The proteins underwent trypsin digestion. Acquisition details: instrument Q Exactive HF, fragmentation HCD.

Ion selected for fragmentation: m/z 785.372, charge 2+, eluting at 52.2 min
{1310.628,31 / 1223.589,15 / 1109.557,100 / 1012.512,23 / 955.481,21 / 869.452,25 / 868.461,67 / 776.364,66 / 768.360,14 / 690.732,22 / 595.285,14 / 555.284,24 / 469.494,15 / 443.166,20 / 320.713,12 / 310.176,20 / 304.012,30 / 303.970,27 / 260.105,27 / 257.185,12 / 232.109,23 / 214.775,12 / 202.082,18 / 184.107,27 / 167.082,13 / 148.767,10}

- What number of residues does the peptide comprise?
  Its length is 14 residues.

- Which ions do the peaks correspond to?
  310.176 [y2 +YK], 868.461 [y7], 955.481 [y8 +S], 1012.512 [y9 +G], 1109.557 [y10 +P], 555.284 [y10^2], 1223.589 [y11 +N], 1310.628 [y12 +S], 260.105 [b2 +QM], 443.166 [b4-H2O], 232.109 [a2], 776.364 [precursor-H2O^2], 202.082 [SN internal]

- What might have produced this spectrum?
  1) QMSNPGSPYNLAYK (99%)

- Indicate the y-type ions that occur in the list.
  y2, y7, y8, y9, y10, y11 and y12.

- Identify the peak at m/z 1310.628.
  The peak at m/z 1310.628 is y12: the last 12 residues (SNPGSPYNLAYK), charge 1+.